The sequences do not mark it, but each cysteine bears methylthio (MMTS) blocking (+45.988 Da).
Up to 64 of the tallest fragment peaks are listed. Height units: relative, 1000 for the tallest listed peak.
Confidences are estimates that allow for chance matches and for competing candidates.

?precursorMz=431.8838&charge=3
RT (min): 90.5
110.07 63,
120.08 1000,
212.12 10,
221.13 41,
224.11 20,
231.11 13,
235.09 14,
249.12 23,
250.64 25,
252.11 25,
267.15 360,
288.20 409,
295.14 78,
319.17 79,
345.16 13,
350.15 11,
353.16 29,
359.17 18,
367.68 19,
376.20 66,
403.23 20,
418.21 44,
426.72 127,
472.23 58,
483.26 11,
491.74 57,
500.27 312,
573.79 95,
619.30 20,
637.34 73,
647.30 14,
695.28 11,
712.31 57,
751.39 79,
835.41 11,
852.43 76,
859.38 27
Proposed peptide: FFFTNHPDLR - 99%
Theoretical neutral mass: 1292.6302 Da
Error: -0.5 ppm
Explained intensity: 84%
Bonds covered: 8 of 9
From protein: GLOBIN domain-containing protein (HPBE_LOCUS208, A0A183F277)
Position in protein: 31-40
Precursor neutral mass: 1292.630 Da
Residues whose order the peaks leave open: L9-R10
Peak labels:
| m/z | ion |
|---|---|
| 120.08 | F immonium |
| 288.20 | y_2 |
| 267.15 | a_2 |
| 426.72 | y_7++ |
| 573.79 | y_9++ |
| 751.39 | y_6 |
| 319.17 | y_5++ |
| 295.14 | b_2 |
| 852.43 | y_7 |
| 637.34 | y_5 |
| 376.20 | y_6++ |
| 110.07 | H immonium |
| 491.74 | y_8-NH3++ |
| 418.21 | y_7-NH3++ |
| 221.13 | internal FT-CO |
| 353.16 | internal TNH |
| 250.64 | y_4++ |
| 252.11 | internal NH |
| 249.12 | internal FT |
| 224.11 | internal NH-CO |
| 403.23 | y_3 |
| 367.68 | y_6-NH3++ |
| 231.11 | internal FT-H2O |
| 835.41 | y_7-NH3 |
| 350.15 | internal HPD |
| 483.26 | y_4-NH3 |

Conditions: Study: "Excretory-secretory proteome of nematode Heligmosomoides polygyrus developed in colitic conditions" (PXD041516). Source species: Heligmosomoides polygyrus bakeri. Sample conditions: material: excretory-secretory products; time: L4 stage (6 days post infection). Proteins were proteolysed with trypsin. MS instrument: LTQ Orbitrap Elite.